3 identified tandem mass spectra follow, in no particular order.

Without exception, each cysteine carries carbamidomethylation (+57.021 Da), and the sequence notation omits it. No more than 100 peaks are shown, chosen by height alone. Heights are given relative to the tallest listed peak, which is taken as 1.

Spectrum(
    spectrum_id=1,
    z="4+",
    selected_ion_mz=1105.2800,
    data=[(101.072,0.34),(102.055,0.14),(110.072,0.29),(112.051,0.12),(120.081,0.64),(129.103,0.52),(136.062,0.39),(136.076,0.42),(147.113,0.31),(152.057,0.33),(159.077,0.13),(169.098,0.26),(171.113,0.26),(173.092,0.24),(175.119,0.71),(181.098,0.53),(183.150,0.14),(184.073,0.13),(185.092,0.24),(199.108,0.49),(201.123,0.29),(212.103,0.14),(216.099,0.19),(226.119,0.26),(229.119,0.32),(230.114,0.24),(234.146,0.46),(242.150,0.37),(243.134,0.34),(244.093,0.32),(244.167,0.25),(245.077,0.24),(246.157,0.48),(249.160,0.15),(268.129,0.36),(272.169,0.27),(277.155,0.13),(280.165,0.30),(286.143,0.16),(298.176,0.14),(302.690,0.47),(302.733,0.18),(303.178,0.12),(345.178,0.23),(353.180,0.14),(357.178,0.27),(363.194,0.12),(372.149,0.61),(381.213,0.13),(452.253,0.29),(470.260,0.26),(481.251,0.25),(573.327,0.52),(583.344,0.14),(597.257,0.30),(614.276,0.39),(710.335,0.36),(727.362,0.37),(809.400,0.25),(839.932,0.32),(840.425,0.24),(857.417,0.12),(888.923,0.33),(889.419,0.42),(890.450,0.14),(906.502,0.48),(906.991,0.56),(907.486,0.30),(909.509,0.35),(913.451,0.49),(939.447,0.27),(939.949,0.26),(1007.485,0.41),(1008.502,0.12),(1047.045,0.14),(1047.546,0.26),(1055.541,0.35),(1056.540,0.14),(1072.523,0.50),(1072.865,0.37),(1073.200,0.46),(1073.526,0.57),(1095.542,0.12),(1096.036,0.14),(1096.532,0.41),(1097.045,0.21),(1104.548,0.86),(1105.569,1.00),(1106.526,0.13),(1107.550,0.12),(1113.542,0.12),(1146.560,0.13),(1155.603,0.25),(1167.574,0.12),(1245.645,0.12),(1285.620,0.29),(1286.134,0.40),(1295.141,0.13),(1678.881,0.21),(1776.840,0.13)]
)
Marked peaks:
  101.072 imm. Q
  102.055 imm. E
  129.103 y1-H2O
  147.113 y1
  173.092 y3-H2O^2+
  234.146 y2
  243.134 b2
  280.165 internal-PTV-H2O
  298.176 internal-PTV
  345.178 y3-H2O
  357.178 b3
  363.194 y3
  372.149 internal-NEQ
  470.260 internal-EQIV
  573.327 y5
  583.344 internal-PTVTAI
  597.257 b5-NH3
  614.276 b5
  710.335 b6-NH3
  727.362 b6
  809.400 b7-NH3
  839.932 y15-H3PO4^2+
  888.923 y15^2+
  889.419 y15^2+ isotope
  890.450 y16-H3PO4^2+
  909.509 y8-H3PO4
  939.447 y16^2+
  939.949 y16^2+ isotope
  1007.485 y8
  1095.542 y19^2+
  1096.036 y19^2+ isotope
  1096.532 b10-NH3
  1113.542 b10
  1245.645 y23-H3PO4^2+
  1678.881 y15-H3PO4
  1776.840 y15
Putative peptide: LENEQIVESALDEDGTSPTVTAIQTPSVEVEEPRT(+79.97)PIESK (0.90)
Monoisotopic mass: 4417.0949 Da | Matched intensity: 35% | Residues the ladder does not order: L1-E2, E4-Q5, V7-A10, L11-T21, A22-Q24, P26-E32, P33-T35, P36-I37

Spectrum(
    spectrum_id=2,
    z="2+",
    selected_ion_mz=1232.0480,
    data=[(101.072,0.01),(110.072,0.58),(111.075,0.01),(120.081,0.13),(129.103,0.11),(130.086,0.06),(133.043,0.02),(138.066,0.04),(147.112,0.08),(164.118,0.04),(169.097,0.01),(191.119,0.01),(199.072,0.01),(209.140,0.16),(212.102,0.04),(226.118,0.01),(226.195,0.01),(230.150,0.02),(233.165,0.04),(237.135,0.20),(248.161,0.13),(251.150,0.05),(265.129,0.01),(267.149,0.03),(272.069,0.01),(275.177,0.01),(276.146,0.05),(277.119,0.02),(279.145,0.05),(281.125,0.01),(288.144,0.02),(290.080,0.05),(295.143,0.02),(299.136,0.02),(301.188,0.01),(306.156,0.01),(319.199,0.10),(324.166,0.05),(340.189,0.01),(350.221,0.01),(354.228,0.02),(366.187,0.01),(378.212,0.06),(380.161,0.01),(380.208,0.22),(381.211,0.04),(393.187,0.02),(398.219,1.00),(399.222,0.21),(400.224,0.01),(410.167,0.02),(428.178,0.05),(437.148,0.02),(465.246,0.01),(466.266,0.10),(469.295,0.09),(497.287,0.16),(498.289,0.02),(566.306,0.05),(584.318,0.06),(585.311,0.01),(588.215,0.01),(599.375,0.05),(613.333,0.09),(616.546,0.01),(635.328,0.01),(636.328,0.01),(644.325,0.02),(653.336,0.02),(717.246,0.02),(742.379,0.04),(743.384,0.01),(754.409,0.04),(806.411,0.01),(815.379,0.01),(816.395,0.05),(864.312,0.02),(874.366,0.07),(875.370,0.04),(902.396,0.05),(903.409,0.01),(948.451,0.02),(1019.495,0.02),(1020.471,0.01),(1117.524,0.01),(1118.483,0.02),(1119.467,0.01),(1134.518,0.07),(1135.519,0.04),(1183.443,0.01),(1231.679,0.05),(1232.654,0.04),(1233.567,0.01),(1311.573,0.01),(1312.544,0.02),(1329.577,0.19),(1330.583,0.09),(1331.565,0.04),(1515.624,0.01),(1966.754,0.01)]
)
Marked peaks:
  110.072 imm. H
  111.075 imm. H isotope
  120.081 imm. F
  129.103 y1-H2O
  130.086 y1-NH3
  133.043 imm. C(cam)
  147.112 y1
  209.140 internal-HV-CO
  212.102 internal-PN
  230.150 y2-H2O
  233.165 a2
  237.135 internal-HV
  248.161 y2
  251.150 internal-IH
  267.149 internal-FF-CO
  272.069 internal-EC-H2O
  277.119 internal-EF
  281.125 internal-PNS-H2O
  290.080 internal-EC
  295.143 internal-FF
  299.136 internal-PNS
  301.188 y3-H2O
  306.156 internal-HVS-H2O
  319.199 y3
  324.166 internal-HVS
  350.221 internal-IHV
  380.208 b3-H2O
  381.211 b3-H2O isotope
  398.219 b3
  399.222 b3 isotope
  400.224 b3 2nd isotope
  428.178 internal-PNSE
  437.148 internal-CEF
  466.266 y4
  469.295 a4
  497.287 b4
  498.289 b4 isotope
  566.306 b5-H2O
  584.318 b5
  613.333 y5
  653.336 b6-H2O
  717.246 internal-PNSECE
  742.379 y6
  743.384 y6 isotope
  816.395 b7-H2O
  902.396 y7
  948.451 b8
  1019.495 b9
  1118.483 y9
  1134.518 b10
  1135.519 b10 isotope
  1311.573 y11-H2O
  1312.544 y11-NH3
  1329.577 y11
  1330.583 y11 isotope
  1515.624 y13
Putative peptide: FIHVSSYNADPNSECEFFATK (0.99)
Monoisotopic mass: 2462.0849 Da | Matched intensity: 83% | Residues the ladder does not order: F1-H3, S6-N8, P11-N12, S13-E14

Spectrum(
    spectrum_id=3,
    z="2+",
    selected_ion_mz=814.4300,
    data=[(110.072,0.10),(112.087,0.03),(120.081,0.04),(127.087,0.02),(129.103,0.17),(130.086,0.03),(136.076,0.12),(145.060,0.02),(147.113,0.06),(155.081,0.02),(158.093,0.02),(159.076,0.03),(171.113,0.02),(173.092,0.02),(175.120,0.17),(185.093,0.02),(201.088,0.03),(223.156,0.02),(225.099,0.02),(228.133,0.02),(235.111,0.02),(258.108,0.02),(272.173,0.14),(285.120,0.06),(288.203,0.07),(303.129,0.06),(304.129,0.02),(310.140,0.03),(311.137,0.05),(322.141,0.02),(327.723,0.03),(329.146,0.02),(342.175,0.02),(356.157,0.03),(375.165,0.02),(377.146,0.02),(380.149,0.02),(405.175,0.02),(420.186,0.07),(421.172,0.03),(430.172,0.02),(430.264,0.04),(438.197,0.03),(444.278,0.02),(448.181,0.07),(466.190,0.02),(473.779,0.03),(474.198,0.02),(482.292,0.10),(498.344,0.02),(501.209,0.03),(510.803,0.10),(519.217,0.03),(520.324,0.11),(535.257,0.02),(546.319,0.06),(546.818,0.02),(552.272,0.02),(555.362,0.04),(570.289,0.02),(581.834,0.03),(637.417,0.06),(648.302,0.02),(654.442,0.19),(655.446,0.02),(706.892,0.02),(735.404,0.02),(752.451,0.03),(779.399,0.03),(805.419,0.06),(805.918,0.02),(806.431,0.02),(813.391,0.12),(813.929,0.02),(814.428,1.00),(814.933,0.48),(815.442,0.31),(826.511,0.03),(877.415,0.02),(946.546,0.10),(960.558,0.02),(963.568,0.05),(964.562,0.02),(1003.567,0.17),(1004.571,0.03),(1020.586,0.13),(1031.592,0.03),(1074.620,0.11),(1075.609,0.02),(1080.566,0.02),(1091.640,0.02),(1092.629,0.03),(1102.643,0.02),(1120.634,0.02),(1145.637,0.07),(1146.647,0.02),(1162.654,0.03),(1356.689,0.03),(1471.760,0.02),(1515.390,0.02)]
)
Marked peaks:
  112.087 imm. R-NH3
  127.087 internal-GP-CO
  136.076 imm. Y
  145.060 internal-SG
  155.081 internal-GP
  158.093 y1-NH3
  159.076 b2
  175.120 y1
  272.173 y2
  285.120 b4-H2O
  303.129 b4
  304.129 internal-SYA-H2O
  310.140 internal-PPD
  322.141 internal-SYA
  438.197 a5
  448.181 b5-H2O
  466.190 b5
  473.779 y8-NH3^2+
  482.292 y8^2+
  510.803 y9^2+
  519.217 b6-H2O
  546.319 y10^2+
  546.818 y10^2+ isotope
  581.834 y11^2+
  637.417 y5-NH3
  654.442 y5
  655.446 y5 isotope
  706.892 y13^2+
  735.404 y14^2+
  752.451 y6-NH3
  805.419 precursor-H2O^2+
  805.918 precursor-H2O^2+ isotope
  814.428 precursor^2+
  814.933 precursor^2+ isotope
  815.442 precursor^2+ 2nd isotope
  946.546 y8-NH3
  963.568 y8
  1003.567 y9-NH3
  1004.571 y9-NH3 isotope
  1020.586 y9
  1074.620 y10-NH3
  1091.640 y10
  1145.637 y11-NH3
  1146.647 y11-NH3 isotope
  1162.654 y11
  1356.689 b14
Putative peptide: ASGSYAAGPPDILRPR (0.99)
Monoisotopic mass: 1626.8478 Da | Matched intensity: 70% | Residues the ladder does not order: A1-S2, P9-D11, I12-R14

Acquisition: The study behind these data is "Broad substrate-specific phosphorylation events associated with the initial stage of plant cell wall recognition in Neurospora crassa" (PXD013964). Derived from Neurospora crassa. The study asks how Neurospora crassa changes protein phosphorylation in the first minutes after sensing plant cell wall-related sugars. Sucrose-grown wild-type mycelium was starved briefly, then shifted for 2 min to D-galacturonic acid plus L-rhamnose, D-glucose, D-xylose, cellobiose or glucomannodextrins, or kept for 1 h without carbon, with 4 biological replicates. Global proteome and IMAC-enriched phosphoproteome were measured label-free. The digestion used trypsin. Spectra from Q Exactive.